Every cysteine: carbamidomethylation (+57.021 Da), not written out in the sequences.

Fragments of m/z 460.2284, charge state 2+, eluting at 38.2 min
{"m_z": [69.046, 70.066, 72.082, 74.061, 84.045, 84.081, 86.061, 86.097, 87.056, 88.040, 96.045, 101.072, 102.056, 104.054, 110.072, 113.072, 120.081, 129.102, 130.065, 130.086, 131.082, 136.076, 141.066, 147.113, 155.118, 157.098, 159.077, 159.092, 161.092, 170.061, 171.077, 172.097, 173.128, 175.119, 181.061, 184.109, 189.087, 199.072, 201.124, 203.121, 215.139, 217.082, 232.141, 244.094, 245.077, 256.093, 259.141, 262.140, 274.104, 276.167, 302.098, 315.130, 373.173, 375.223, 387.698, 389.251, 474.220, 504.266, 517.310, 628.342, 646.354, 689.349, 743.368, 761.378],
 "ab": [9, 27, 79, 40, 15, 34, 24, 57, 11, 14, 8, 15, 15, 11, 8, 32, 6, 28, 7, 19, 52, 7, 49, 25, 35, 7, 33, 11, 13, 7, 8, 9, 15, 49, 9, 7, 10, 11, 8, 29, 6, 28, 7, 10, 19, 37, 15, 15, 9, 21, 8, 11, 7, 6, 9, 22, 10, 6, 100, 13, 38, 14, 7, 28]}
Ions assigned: [(175.12, "y1"), (276.17, "y2"), (389.25, "y3"), (517.31, "y5"), (646.35, "y6"), (761.38, "y7"), (159.08, "b2"), (274.10, "b3"), (259.14, "y2-NH3"), (628.34, "y6-H2O"), (743.37, "y7-H2O"), (141.07, "b2-H2O"), (256.09, "b3-H2O"), (131.08, "a2"), (189.09, "int. TD-CO"), (199.07, "int. TD-H2O"), (215.14, "int. LT"), (217.08, "int. TD"), (245.08, "int. DE"), (302.10, "int. DEG"), (74.06, "imm. T"), (84.05, "imm. E-H2O"), (86.10, "imm. L/I"), (88.04, "imm. D"), (102.06, "imm. E")]
Rank 1: GTDEGALTR (0.99)
Mods: none
Backbone bonds with an ion: 6 of 8
Order not shown by the fragments: G1-T2, G5-A6

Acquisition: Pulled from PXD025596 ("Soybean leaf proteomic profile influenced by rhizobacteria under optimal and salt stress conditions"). Sample from Glycine max. Cleavage enzyme: trypsin. Acquisition instrument: Q Exactive HF.